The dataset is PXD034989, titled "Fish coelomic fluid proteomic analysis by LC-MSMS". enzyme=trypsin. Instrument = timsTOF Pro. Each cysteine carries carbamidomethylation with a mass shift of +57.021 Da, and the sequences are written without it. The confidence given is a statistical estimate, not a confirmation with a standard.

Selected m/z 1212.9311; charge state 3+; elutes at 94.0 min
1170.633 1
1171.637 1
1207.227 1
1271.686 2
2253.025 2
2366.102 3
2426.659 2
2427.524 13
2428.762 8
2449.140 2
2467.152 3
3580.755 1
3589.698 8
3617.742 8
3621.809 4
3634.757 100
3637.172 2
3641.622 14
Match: EFLGQSVDNLHGYFQNGFQAITPIGDQVLEATK
Confidence in the match: low, 60%
Alternatives: n/a
Neutral mass: 3635.771 Da
Peak annotations: {"2467.15": "b22", "2366.10": "b21", "1271.69": "y12", "2449.14": "b22-H2O", "2253.03": "b20", "1171.64": "y11 iso1", "1170.63": "y11"}